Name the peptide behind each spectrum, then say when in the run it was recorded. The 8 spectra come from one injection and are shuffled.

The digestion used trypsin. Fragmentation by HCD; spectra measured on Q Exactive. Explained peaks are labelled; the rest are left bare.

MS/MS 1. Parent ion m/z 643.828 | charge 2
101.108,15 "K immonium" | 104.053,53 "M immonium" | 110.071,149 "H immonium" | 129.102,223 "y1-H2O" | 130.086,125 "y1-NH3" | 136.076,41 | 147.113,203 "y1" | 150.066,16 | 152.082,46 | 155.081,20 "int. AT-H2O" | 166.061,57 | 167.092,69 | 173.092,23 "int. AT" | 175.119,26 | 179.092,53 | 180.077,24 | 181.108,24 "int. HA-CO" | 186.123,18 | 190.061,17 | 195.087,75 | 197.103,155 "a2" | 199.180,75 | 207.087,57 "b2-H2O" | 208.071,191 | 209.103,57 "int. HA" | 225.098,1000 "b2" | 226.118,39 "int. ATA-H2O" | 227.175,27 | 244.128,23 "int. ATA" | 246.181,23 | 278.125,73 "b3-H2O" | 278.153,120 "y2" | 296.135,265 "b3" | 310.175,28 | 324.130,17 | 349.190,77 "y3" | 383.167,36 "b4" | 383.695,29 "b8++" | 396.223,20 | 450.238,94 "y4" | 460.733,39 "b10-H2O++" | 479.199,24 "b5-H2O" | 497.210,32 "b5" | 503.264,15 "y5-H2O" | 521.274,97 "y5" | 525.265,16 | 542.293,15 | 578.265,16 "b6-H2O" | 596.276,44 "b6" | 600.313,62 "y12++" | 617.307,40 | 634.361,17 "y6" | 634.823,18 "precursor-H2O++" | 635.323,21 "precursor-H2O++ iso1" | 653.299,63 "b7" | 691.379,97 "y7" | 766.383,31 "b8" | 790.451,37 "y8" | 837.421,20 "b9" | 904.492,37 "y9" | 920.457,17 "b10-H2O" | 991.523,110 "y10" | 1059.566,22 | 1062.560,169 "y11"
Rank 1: SHASNVGIATAMK (confident, 99%)
Eluted at 12.5 min

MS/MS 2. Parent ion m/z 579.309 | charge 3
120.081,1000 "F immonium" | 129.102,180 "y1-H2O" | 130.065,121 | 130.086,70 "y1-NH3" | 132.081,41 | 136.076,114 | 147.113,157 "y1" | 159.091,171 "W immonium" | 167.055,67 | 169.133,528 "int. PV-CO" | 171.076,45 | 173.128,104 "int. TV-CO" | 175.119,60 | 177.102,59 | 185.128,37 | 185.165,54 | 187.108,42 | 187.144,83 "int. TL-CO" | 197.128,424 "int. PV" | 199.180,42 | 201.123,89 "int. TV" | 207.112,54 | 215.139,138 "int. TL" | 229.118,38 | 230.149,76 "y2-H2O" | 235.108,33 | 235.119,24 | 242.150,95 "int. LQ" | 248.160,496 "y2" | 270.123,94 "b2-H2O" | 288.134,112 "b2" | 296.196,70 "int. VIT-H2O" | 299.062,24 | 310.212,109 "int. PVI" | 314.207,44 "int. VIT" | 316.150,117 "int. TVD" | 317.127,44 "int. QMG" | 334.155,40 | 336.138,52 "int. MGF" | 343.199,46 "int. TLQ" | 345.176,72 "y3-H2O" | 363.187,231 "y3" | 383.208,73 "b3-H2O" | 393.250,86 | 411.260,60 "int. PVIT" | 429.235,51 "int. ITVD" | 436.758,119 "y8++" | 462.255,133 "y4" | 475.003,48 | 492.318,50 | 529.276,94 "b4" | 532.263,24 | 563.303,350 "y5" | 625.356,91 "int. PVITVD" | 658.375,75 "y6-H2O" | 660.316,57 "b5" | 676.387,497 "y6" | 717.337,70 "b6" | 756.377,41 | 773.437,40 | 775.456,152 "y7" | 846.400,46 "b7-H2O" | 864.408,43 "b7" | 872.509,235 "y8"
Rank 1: WTLQMGFPVITVDTK (confident, 99%)
Eluted at 52.6 min

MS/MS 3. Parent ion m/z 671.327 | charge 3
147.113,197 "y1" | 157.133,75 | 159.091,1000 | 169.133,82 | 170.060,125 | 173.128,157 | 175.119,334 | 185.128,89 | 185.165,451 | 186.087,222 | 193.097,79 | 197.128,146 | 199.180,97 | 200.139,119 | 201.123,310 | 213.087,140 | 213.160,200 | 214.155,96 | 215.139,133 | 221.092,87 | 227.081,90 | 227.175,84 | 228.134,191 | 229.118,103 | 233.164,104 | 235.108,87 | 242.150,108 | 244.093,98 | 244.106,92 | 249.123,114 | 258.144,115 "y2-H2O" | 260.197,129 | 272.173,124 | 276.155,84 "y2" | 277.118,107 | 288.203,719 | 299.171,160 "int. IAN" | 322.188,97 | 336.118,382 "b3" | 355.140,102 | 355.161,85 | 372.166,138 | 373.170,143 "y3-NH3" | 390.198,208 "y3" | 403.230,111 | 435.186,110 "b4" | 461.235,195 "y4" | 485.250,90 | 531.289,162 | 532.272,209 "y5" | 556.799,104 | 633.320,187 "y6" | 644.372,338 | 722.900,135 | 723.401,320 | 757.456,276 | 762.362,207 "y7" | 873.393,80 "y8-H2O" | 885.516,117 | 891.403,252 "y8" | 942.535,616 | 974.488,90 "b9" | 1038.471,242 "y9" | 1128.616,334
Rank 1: DGYVQIANIFEETAANEK (confident, 99%)
Eluted at 49.0 min

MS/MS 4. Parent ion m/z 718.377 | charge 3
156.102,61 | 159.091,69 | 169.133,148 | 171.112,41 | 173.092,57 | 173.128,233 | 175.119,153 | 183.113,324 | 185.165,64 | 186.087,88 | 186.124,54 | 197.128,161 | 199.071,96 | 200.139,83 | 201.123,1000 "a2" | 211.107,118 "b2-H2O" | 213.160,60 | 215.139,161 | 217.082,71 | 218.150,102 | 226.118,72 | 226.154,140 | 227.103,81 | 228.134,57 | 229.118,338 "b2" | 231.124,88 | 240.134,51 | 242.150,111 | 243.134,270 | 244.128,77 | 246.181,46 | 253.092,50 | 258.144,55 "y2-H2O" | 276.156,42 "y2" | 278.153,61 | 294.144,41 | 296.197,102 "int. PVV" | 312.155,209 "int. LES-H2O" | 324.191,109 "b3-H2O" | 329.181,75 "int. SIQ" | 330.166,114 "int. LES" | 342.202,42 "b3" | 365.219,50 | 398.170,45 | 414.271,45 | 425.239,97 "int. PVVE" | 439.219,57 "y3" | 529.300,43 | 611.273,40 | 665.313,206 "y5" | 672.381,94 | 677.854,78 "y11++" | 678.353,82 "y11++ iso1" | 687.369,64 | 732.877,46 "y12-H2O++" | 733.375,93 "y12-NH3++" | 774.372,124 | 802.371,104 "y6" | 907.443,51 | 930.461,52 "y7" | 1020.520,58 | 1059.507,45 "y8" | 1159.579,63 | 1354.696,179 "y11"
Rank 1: EVLESIQPVVEKHPEYEK (confident, 99%)
Eluted at 17.1 min

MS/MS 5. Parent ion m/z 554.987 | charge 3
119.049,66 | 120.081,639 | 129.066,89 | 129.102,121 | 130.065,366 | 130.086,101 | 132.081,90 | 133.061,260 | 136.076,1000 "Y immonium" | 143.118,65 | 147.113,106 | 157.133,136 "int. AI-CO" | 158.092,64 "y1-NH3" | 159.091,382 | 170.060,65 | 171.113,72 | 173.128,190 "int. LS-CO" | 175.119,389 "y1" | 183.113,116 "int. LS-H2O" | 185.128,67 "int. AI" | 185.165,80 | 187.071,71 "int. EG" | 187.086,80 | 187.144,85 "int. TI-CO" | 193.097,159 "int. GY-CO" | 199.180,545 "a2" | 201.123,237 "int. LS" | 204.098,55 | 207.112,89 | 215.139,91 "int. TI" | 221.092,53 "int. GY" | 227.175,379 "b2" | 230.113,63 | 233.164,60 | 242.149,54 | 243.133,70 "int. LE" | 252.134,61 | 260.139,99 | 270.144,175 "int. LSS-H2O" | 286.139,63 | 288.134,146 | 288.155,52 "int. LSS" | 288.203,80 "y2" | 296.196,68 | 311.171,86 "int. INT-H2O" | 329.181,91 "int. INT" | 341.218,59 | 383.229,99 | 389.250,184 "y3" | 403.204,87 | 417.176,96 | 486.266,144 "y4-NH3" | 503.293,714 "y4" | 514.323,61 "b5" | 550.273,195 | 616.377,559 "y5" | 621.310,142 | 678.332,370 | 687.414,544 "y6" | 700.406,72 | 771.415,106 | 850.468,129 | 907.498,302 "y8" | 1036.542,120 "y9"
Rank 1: ILLSSLEGYAINTIR (confident, 99%)
Eluted at 45.8 min

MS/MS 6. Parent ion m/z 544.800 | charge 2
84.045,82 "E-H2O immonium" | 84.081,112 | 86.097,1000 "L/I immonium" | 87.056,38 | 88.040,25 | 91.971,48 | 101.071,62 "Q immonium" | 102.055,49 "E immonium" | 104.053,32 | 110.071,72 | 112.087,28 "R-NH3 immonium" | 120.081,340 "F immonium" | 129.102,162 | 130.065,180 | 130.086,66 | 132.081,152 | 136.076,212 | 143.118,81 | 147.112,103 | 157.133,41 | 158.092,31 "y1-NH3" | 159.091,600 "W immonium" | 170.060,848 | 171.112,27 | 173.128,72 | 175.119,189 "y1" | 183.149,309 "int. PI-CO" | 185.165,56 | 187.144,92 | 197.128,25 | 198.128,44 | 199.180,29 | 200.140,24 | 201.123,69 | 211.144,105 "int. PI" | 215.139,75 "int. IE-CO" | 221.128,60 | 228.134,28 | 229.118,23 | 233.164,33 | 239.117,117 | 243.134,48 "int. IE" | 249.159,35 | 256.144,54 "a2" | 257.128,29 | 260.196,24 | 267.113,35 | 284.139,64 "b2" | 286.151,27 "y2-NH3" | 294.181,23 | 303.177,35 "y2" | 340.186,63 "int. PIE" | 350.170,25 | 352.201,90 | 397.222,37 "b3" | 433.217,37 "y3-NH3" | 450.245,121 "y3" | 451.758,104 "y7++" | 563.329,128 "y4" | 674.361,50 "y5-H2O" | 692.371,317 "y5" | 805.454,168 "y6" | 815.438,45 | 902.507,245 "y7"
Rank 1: WPIEIFQR (confident, 99%)
Eluted at 37.1 min

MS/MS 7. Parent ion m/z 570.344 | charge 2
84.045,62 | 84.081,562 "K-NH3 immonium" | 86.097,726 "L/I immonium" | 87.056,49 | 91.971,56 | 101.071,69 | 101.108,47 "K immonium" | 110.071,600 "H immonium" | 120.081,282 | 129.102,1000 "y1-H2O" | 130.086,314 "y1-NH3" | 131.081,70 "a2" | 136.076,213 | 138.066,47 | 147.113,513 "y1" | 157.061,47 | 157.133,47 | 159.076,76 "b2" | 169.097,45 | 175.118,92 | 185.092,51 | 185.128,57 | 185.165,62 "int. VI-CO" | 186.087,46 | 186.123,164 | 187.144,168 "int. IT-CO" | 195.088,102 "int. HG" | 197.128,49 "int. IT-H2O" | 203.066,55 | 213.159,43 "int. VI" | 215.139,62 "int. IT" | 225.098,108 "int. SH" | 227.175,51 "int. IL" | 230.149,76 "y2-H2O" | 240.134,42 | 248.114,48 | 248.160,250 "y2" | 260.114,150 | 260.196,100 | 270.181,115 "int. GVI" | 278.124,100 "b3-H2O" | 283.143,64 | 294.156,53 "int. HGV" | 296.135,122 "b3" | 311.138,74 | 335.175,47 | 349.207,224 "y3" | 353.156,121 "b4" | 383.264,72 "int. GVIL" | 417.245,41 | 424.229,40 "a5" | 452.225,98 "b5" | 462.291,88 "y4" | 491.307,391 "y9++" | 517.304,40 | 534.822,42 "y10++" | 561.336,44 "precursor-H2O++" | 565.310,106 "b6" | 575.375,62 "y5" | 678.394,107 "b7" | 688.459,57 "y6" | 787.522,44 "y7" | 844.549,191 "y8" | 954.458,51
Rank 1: ASHGVILITTK (confident, 99%)
Eluted at 14.7 min

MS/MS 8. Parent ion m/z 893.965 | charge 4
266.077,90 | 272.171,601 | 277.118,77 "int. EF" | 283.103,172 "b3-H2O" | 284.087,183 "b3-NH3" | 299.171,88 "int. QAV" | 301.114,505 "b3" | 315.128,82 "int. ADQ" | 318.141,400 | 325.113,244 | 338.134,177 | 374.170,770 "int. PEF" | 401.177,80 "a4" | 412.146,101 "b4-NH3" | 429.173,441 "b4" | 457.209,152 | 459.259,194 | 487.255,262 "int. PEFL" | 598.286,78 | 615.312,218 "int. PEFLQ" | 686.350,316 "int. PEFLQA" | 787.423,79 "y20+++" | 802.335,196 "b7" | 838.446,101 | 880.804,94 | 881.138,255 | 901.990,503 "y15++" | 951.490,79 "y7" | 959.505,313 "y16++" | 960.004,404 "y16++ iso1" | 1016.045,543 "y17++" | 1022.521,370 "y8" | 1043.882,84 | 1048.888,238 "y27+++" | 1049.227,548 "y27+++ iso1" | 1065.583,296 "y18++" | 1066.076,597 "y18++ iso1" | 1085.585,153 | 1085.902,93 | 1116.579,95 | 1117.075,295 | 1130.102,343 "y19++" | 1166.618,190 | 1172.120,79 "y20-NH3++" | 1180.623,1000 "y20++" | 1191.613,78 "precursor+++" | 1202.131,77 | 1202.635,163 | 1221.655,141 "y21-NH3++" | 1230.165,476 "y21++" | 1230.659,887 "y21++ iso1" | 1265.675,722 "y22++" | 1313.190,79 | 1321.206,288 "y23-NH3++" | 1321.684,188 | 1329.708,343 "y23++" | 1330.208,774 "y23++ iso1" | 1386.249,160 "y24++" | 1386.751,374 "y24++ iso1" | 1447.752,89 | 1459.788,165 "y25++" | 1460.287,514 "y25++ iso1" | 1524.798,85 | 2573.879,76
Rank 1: NADQPEFLQAVTEVLDSLRPVIDANEELYRK (confident, 99%)
Eluted at 70.9 min